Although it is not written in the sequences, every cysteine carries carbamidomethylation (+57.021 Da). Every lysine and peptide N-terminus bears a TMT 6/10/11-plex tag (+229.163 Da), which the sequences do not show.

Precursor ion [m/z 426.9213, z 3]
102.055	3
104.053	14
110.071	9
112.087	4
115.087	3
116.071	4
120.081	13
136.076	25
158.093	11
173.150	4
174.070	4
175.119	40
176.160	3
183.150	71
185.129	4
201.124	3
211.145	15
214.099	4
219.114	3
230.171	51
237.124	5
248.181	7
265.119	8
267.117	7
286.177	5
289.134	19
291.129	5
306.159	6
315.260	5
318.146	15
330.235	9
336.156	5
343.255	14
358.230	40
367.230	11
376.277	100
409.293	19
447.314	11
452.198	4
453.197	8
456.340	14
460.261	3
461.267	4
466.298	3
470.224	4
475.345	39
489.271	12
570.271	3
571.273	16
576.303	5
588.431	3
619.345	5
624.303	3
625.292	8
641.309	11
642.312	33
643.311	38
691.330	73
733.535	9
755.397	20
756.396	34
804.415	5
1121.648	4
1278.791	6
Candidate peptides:
#1 QMSDLVK	98%
Mods: only the fixed ones
Elemental formula: C50[13C]8H101N11[15N]2O16S
Bond coverage: 6 of 6
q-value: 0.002
Protein's organism: Homo sapiens
Fragment annotation: y1 (376.277) | y2 (475.345) | y3 (588.431) | y6 2+ (461.267) | b1 (358.230) | b2 (489.271) | b3 (576.303) | b4 (691.330) | b5 (804.415) | a1 (330.235) | imm. M (104.053) | tag ion (230.171)

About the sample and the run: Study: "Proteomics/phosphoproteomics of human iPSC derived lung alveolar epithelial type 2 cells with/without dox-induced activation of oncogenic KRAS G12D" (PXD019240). Organism of origin: Homo sapiens. Sample conditions: strain: iPSC line with NKX2-1 GFP and SFTPC tdTomato reporters; material: iPSC-derived alveolar epithelial type 2 cells; genotype: doxycycline-inducible KRAS G12D in AAVS1; extract: whole proteome; tmt mix: doxycycline vs vehicle. Peptides were generated by digestion with trypsin. Mass spectrometer: Q Exactive HF-X. Where isotope peaks gave a fragment's charge, it was converted to its singly charged m/z.